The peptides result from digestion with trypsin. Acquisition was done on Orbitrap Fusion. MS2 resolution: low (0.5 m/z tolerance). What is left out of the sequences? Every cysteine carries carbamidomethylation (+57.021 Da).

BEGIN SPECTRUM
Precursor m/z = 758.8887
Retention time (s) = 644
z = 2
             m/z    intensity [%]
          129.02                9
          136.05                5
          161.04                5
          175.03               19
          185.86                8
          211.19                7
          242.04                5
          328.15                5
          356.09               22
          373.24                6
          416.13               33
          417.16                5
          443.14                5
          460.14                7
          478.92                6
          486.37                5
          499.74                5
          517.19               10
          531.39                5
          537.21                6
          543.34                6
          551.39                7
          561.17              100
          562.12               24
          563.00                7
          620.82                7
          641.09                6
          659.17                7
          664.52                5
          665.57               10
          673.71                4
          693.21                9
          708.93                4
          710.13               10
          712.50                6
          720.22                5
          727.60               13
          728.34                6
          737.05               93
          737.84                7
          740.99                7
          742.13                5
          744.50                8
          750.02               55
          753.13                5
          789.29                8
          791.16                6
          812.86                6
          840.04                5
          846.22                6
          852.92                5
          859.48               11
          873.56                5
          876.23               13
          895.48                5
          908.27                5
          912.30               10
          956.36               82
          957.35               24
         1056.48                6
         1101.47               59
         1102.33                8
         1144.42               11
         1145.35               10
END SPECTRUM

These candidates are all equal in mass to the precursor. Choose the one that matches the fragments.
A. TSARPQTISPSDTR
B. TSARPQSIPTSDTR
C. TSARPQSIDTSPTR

The answer is C, TSARPQSIDTSPTR.

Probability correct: 0.99
Annotation: {"y1": 175.03, "y3": 373.24, "y4": 460.14, "y5": 561.17, "y7": 789.29, "y8": 876.23, "y10": 1101.47, "b4": 416.13, "b6": 641.09, "b7": 728.34, "b9": 956.36, "b11": 1144.42, "y3-NH3": 356.09, "y4-NH3": 443.14, "y6-NH3": 659.17, "b3-H2O": 242.04, "b7-H2O": 710.13, "a2": 161.04, "precursor-H2O²⁺": 750.02, "b4+i": 417.16, "y5+i": 562.12, "b9+i": 957.35, "y10+i": 1102.33, "b11+i": 1145.35}